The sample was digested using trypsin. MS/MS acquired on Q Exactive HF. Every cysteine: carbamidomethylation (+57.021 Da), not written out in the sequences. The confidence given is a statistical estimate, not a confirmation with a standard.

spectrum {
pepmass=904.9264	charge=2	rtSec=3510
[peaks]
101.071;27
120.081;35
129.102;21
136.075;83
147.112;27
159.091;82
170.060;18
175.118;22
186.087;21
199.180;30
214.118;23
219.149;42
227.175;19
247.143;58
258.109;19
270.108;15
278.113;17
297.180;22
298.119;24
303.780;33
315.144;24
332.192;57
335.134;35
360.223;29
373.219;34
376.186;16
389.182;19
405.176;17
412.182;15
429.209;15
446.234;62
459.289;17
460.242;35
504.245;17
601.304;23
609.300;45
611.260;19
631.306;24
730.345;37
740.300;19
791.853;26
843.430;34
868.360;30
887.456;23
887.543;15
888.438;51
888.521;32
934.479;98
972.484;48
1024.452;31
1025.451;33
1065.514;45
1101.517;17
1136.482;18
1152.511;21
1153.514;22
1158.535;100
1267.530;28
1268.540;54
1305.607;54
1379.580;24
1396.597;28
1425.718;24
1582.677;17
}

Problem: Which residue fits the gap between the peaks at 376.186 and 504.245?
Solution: It works out to 128.059, which fits glutamine (Q) (residue mass 128.059).

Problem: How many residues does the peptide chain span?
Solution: A total of 15 residues.

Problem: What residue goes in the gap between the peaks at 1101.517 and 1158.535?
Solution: The distance between the peaks is 57.018, which fits the residue mass of glycine (G), 57.021.

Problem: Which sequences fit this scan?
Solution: VFEQFGEELENNPTR, probability 0.99

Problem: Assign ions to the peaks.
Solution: imm. Q at 101.071, imm. F at 120.081, y1 at 175.118, a2 at 219.149, b2 at 247.143, y3 at 373.219, b3 at 376.186, int FEQ at 405.176, b4 at 504.245, y5 at 601.304, y6 at 730.345, y7 at 843.430, y9 at 1101.517, y10 at 1158.535, y11 at 1305.607
Likely co-fragmented peptide: EVGPDTM[+15.9949]MPCFAVNVK (2+, m/z 905.91): y1 at 147.112, y3 at 360.223, y4 at 459.289, y8 at 934.479, y9 at 1065.514